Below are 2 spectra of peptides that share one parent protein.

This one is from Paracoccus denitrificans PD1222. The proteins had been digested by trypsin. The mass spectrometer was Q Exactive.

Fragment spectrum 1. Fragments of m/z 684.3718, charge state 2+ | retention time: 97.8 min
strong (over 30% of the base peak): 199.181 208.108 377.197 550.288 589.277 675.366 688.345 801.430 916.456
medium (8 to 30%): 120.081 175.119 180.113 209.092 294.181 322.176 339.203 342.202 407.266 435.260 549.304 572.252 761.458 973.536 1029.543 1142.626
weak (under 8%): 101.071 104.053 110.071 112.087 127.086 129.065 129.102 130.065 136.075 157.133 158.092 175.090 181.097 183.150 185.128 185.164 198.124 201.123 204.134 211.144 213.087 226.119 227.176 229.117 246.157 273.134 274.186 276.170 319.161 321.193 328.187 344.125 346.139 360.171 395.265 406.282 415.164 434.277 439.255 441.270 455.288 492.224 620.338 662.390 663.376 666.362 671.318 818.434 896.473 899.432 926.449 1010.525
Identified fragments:
101.071,a(1)+
104.053,imm(M)
112.087,imm(R-NH3)
158.092,y(1)-NH3+
175.119,y(1)+
183.150,PL-CO internal
198.124,a(2)+
199.181,LI-CO internal
201.123,ID-CO internal
208.108,b(2)-H2O+
209.092,b(2)-NH3+
211.144,PL internal
213.087,PD internal
226.119,b(2)+
227.176,LI internal
229.117,ID internal
246.157,y(2)+
321.193,b(3)-H2O+
322.176,b(3)-NH3+
328.187,DLV internal
339.203,b(3)+
342.202,LID internal
344.125,PDM internal
360.171,y(3)-NH3+
377.197,y(3)+
415.164,PDMA internal
434.277,b(4)-H2O+
435.260,b(4)-NH3+
439.255,PLID internal
441.270,IDLV internal
455.288,LIDL internal
492.224,y(4)+
549.304,b(5)-H2O+
550.288,b(5)-NH3+
572.252,y(5)-NH3+
589.277,y(5)+
620.338,y(11)++
662.390,b(6)-H2O+
663.376,b(6)-NH3+
671.318,y(6)-NH3+
675.366,precursor-H2O++
688.345,y(6)+
761.458,b(7)-H2O+
801.430,y(7)+
899.432,y(8)-NH3+
916.456,y(8)+
973.536,b(9)-H2O+
1029.543,y(9)+
1142.626,y(10)+
Candidate sequences:
1. QPLIDLVPDMAR - very strong

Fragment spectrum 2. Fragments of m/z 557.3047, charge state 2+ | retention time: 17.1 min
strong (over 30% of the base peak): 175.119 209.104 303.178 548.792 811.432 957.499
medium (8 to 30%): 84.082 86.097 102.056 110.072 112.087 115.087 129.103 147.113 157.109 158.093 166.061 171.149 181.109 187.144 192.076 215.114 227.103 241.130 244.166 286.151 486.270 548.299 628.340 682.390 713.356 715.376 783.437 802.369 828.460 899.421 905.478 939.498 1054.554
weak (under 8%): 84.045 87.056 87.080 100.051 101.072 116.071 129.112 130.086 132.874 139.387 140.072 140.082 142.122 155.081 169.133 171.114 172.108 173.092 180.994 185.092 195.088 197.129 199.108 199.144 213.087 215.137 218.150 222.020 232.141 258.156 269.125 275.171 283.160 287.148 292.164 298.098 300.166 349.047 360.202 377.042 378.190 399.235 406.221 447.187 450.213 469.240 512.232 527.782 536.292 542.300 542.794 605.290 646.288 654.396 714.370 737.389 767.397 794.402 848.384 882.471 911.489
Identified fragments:
84.045,imm(E-H2O)
86.097,imm(L/I)
102.056,imm(E)
112.087,imm(R-NH3)
129.112,a(1)+
157.109,y(1)-H2O+
158.093,y(1)-NH3+
169.133,PV-CO internal
175.119,y(1)+
185.092,SP internal
197.129,PV internal
215.114,y(2)-NH3+
232.141,y(2)+
258.156,a(2)+
269.125,b(2)-NH3+
283.160,b(5)-H2O++
286.151,b(2)+
292.164,b(5)++
303.178,y(3)+
399.235,b(3)+
406.221,b(7)++
469.240,b(4)-NH3+
486.270,b(4)+
548.299,precursor-H2O++
548.792,precursor-NH3++
628.340,y(6)+
654.396,a(6)+
682.390,b(6)+
715.376,y(7)+
783.437,a(7)+
794.402,b(7)-NH3+
811.432,b(7)+
828.460,y(8)+
882.471,b(8)+
939.498,b(9)+
957.499,y(9)+
Candidate sequences:
1. RELSPVEAGR - very strong

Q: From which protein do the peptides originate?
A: Ribosomal protein L11 methyltransferase (prmA, A1AZP0).

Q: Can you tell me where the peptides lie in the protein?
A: RELSPVEAGR (88-97), QPLIDLVPDMAR (229-240).

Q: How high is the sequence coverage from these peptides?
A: A total of 22 of 289 residues (8%).